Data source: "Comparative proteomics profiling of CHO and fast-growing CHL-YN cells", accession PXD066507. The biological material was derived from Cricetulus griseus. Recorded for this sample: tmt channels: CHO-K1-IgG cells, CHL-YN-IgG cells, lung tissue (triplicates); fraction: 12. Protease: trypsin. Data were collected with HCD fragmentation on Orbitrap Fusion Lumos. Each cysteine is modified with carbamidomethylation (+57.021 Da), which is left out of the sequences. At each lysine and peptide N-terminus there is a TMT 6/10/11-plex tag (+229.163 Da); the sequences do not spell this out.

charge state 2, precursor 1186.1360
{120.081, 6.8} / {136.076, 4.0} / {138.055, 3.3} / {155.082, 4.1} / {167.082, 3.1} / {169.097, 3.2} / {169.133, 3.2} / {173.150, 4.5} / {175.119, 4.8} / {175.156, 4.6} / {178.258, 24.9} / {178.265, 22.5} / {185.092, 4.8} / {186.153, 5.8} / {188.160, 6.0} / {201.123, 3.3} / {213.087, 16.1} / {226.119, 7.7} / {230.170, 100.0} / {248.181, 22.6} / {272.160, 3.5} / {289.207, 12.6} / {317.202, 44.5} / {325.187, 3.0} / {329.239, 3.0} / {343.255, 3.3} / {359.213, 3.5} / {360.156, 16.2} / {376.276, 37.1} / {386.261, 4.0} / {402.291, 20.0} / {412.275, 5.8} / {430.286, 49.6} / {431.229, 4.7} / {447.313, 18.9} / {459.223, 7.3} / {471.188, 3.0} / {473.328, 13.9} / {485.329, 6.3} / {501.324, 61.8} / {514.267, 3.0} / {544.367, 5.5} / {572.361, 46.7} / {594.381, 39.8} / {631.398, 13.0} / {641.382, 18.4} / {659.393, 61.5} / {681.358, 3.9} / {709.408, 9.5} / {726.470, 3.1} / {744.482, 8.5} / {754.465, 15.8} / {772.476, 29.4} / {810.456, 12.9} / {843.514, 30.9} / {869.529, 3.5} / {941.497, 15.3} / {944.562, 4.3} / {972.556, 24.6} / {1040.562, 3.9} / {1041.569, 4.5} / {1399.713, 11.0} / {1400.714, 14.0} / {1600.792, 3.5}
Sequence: SLAASLAEPDFVMTDFAK
Assignment confidence: high
Elemental formula: C102[13C]8H173N21[15N]2O32S
Theoretical neutral mass: 2370.2547 Da
Error: +1.2 ppm
Share of listed intensity explained: 82%
From protein: Ubiquitin-like modifier-activating enzyme 1 (Uba1, G3IBG3)
Location: 305-322
Taxon: Cricetulus griseus
Observed mass: 2370.257 Da
Stretches of unproven order: P9-F11
Labelled peaks: 230.17 -> whole tag | 501.32 -> b3 | 659.39 -> b5 | 430.29 -> b2 | 572.36 -> b4 | 317.20 -> b1 | 594.38 -> y3 | 376.28 -> y1 | 843.51 -> b7 | 772.48 -> b6 | 972.56 -> b8 | 402.29 -> a2 | 447.31 -> y2 | 641.38 -> b5-H2O | 360.16 -> internal-PDF | 213.09 -> internal-PD | 754.47 -> b6-H2O | 941.50 -> y6 | 1400.71 -> y10 isotope | 473.33 -> a3 | 631.40 -> a5 | 810.46 -> y5 | 289.21 -> a1 | 1399.71 -> y10 | 709.41 -> y4 | 744.48 -> a6 | 459.22 -> internal-PDFV | 120.08 -> imm. F | 412.28 -> b2-H2O | 544.37 -> a4 | 185.09 -> internal-PD-CO | 1041.57 -> y7 isotope | 944.56 -> a8 | 1040.56 -> y7 | 272.16 -> internal-ASL | 201.12 -> internal-SL